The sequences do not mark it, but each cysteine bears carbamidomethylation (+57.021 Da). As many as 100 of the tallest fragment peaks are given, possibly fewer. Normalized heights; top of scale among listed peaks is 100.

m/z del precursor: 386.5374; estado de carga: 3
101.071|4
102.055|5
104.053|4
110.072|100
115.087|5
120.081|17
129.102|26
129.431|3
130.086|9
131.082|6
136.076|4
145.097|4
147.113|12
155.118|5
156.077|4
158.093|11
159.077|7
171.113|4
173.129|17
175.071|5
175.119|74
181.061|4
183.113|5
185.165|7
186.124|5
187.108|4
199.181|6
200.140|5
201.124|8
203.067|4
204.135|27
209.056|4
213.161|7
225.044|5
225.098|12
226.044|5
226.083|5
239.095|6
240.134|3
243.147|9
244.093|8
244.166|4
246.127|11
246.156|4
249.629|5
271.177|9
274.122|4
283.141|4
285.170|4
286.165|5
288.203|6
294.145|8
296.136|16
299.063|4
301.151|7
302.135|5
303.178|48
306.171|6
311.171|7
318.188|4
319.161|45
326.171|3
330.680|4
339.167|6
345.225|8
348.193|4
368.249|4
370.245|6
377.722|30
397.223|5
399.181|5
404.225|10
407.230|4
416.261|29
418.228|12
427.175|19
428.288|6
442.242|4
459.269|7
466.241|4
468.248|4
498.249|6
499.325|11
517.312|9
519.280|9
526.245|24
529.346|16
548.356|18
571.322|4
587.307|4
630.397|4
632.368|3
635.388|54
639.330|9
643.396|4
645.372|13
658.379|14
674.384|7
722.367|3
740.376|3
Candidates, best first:
1) SAHMVLTVN(+0.98)GK 99%
Molecular formula: C49H84N14O16S; Monoisotopic mass: 1156.5910 Da; Matched intensity: 35%; Backbone bonds with an ion: 9 of 10; Protein: Lipoarabinomannan carrier protein LprG (lprG, P9WK45); Protein's organism: Mycobacterium tuberculosis
Explained peaks:
y(1): 147.11
y(2): 204.14
y(3): 319.16
y(4): 418.23
y(5): 519.28
y(6): 632.37
b(2): 159.08
b(3): 296.14
b(4): 427.18
b(5): 526.25
b(6): 639.33
b(7): 740.38
y(1)-H2O: 129.10
y(1)-NH3: 130.09
y(2)-H2O: 186.12
y(2)-NH3: 187.11
y(3)-H2O: 301.15
y(3)-NH3: 302.14
b(7)-H2O: 722.37
a(2): 131.08
a(4): 399.18
a(5): 498.25
M immonium: 104.05
H immonium: 110.07

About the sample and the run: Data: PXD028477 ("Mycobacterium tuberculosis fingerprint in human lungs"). The study's record names Homo sapiens and Mycobacterium tuberculosis H37Rv. Protease used: trypsin. Instrument of acquisition: Q Exactive HF-X.